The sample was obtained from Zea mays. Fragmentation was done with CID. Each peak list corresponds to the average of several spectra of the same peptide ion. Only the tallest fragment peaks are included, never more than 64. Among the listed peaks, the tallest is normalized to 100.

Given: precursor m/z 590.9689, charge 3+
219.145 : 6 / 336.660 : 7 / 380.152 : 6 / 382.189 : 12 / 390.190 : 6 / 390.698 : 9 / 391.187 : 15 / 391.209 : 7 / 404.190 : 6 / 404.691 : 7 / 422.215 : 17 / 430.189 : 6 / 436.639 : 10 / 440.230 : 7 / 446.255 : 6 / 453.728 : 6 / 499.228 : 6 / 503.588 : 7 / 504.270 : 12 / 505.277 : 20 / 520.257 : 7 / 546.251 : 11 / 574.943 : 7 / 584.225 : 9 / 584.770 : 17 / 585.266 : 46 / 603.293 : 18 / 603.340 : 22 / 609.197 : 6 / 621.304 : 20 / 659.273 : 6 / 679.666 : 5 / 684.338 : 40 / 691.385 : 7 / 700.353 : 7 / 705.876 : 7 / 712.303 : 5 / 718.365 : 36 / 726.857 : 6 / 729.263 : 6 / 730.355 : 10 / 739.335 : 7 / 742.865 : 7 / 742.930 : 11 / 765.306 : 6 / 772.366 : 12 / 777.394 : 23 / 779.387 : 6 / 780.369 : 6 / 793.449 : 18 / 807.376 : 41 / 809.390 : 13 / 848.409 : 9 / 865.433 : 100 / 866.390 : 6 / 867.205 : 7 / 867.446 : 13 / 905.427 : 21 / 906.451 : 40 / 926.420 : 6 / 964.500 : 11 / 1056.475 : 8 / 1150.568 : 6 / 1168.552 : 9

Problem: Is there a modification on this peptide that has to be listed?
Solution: No modifications to list.

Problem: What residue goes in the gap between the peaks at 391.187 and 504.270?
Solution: The step is 113.083; leucine or isoleucine (L/I) has residue mass 113.084 and matches it.

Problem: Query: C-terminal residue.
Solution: Residue: arginine (R).

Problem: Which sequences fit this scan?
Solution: RHPETWVFDVLESR
Assignment confidence: near certain, 99%
Competing matches: n/a

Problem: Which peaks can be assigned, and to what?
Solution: y3 391.187 | b3 391.209 | b6^2 404.190 | b7^2 453.728 | y4 504.270 | b4 520.257 | b9^2 584.770 | b5-18 603.293 | y5 603.340 | b5 621.304 | y6-18 700.353 | y6 718.365 | y12-18^2 730.355 | a6 779.387 | b6 807.376 | y7-17 848.409 | y7 865.433 | b7 906.451 | y8 964.500 | y9 1150.568 | b9 1168.552

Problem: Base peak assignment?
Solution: m/z 865.433 corresponds to y7, i.e. the last 7 residues (FDVLESR), charge 1+.

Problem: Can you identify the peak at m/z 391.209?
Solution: The ion b3 accounts for m/z 391.209: the first 3 residues (RHP), charge 1+.

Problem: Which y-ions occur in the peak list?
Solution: y3, y4, y5, y6, y7, y8 and y9.